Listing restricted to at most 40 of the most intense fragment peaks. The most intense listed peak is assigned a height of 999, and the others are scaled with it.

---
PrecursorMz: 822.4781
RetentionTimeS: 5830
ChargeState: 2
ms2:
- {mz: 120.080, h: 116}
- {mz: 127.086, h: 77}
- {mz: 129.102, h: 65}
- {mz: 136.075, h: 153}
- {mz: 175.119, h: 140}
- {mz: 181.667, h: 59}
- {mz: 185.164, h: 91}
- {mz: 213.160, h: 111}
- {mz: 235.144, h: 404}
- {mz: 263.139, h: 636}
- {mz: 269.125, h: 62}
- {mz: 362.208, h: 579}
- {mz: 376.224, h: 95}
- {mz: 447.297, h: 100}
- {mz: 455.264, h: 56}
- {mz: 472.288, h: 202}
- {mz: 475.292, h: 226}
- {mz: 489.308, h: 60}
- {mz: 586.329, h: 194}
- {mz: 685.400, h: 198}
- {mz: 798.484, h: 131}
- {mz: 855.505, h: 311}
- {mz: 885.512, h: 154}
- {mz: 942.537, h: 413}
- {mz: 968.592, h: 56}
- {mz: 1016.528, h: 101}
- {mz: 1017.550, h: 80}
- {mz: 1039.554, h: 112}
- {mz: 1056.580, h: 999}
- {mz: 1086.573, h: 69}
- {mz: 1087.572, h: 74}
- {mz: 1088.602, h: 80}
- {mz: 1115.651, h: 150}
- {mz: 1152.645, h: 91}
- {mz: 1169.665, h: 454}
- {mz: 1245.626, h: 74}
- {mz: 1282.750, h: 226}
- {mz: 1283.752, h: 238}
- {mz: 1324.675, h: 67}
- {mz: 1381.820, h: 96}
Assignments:
175.119  y1 +R
472.288  y4 +PSL
586.329  y5 +N
685.400  y6 +V
798.484  y7 +L
885.512  y8 +S
942.537  y9 +G
1056.580  y10 +N
1169.665  y11 +I
1282.750  y12 +L
1381.820  y13 +V
263.139  b2 +YV
362.208  b3 +V
475.292  b4 +L
455.264  y4-NH3
1039.554  y10-NH3
1152.645  y11-NH3
235.144  a2
447.297  a4
185.164  VL-CO internal
213.160  VL internal
136.075  immonium Y
1283.752  y12 isotope
Call: YVVLINGSLVNPSLR - 0.99
Modified residues: none; Monoisotopic mass: 1642.9406 Da; Bond coverage: 11 of 14; From protein: Phthiodiolone/phenolphthiodiolone dimycocerosates ketoreductase (Rv2951c, P9WIB7); Organism: Mycobacterium tuberculosis; Measured neutral mass: 1642.942 Da; Order taken from the database: Y1-V2, P12-L14

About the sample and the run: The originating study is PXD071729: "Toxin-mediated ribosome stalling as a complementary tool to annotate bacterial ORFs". Source species: Mycobacterium tuberculosis H37Rv. Proteins were proteolysed with trypsin. Instrument for these spectra: Orbitrap Eclipse.